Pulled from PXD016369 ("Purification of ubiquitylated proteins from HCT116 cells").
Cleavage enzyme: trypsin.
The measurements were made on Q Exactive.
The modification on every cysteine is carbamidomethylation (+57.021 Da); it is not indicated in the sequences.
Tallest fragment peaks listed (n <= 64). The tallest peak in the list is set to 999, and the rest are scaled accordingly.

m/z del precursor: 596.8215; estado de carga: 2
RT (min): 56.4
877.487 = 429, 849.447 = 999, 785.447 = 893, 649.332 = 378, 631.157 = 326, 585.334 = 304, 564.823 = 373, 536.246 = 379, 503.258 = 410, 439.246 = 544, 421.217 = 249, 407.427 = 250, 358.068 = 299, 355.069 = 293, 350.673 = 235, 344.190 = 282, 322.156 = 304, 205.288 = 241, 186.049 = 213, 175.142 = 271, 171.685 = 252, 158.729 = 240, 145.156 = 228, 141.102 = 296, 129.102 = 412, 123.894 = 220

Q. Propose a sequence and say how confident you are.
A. K[GG]TTVLDVM[Oxidation]R
How sure: 99%

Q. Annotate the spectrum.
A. [(849.447, "y7"), (785.447, "y7-CH4SO"), (536.246, "y4"), (649.332, "y5"), (564.823, "parent-CH4SO++"), (322.156, "y2"), (585.334, "y5-CH4SO"), (344.190, "b2"), (421.217, "y3")]

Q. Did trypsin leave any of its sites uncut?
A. No site was missed.

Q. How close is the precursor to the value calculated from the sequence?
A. The error is +0.2 ppm relative to the theoretical m/z of 596.8214.

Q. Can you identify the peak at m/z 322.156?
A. m/z 322.156 is y2: the last 2 residues (MR), charge 1+.

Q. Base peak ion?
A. At m/z 849.447: y7, corresponding to the last 7 residues (TVLDVMR), charge 1+.